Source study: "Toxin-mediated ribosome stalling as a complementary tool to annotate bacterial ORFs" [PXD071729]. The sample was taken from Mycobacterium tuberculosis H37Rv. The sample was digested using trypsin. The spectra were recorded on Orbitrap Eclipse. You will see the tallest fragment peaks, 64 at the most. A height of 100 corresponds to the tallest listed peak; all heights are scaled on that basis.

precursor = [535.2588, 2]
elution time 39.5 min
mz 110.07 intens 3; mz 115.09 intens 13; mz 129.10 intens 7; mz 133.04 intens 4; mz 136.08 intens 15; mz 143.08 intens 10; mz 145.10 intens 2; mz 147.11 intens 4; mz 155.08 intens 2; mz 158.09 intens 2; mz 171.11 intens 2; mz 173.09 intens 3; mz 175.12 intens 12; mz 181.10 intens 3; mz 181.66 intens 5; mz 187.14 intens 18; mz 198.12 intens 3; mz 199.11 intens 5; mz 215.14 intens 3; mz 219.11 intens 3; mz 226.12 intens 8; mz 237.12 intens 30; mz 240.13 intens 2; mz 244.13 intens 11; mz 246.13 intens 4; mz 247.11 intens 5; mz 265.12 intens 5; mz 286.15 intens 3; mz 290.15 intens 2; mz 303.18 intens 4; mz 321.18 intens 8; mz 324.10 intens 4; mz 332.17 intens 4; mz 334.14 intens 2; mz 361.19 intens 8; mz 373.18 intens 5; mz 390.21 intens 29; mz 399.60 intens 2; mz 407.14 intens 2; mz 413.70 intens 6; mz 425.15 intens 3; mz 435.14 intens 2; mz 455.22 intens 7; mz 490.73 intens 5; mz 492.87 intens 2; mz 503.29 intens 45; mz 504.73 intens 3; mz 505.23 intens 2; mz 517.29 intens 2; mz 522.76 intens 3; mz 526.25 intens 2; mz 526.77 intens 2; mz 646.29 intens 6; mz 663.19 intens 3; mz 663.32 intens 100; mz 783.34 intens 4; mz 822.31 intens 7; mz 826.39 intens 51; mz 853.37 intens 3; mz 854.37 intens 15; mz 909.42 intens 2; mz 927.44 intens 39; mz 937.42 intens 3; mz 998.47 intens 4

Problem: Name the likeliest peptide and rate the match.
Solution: AATYC[Carbamidomethyl]LSQR (firm)

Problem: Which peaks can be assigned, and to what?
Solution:
a2 115.09
C(cam) immonium 133.04
Y immonium 136.08
b2 143.08
int. AT-CO 145.10
int. AT-H2O 155.08
y1-NH3 158.09
int. AT 173.09
y1 175.12
b3-H2O 226.12
int. TY-CO 237.12
b3 244.13
int. TY-H2O 247.11
int. TY 265.12
y2-NH3 286.15
y2 303.18
int. YC[Carbamidomethyl] 324.10
y5++ 332.17
y3-NH3 373.18
y3 390.21
int. TYC[Carbamidomethyl]-H2O 407.14
y6++ 413.70
int. TYC[Carbamidomethyl] 425.15
y7-H2O++ 455.22
y8-H2O++ 490.73
y4 503.29
precursor-H2O++ 526.25
y5-NH3 646.29
y5 663.32
y6 826.39
y7-H2O 909.42
y7 927.44
y8 998.47

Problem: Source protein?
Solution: Pup--protein ligase (pafA, P9WNU7), residues 163 to 171.

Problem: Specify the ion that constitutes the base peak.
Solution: m/z 663.32 represents y5, namely the last 5 residues (CLSQR), charge 1+.

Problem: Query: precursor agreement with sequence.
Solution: Calc. m/z 535.2584, error +0.8 ppm.

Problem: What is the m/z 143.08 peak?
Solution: The ion at m/z 143.08 is b2, corresponding to the first 2 residues (AA), charge 1+.